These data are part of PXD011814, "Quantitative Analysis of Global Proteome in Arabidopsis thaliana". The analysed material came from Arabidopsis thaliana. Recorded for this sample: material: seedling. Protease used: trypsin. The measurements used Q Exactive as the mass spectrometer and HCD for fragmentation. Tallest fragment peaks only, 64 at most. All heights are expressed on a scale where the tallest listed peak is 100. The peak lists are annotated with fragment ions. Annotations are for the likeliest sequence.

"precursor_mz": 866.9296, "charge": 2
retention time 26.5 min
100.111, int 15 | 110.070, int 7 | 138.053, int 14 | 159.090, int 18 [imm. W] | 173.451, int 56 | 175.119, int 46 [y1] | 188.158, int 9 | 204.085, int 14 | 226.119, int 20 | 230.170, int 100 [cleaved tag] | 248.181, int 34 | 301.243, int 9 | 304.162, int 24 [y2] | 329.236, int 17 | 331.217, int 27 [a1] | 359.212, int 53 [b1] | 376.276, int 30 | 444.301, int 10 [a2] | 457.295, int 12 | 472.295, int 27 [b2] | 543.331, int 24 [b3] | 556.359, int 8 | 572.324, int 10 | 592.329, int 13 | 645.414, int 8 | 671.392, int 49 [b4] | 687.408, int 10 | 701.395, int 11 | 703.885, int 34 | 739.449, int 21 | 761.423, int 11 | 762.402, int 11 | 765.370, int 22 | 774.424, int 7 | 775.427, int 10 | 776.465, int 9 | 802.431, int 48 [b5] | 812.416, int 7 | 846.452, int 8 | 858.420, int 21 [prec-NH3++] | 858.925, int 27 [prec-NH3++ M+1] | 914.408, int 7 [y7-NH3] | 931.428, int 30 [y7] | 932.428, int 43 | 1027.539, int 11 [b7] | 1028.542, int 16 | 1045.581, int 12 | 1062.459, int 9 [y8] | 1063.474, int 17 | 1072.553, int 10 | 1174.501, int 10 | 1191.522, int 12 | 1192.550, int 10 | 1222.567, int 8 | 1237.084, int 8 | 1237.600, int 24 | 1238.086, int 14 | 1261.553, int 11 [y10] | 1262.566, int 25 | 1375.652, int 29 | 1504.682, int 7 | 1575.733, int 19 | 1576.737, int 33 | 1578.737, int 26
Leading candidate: (tmt)-ELAQMPQWSEER
Match confidence: 99%
Close rivals: nothing close
Theoretical neutral mass: 1731.8453 Da | Error: -0.4 ppm | Bond coverage: 8 of 11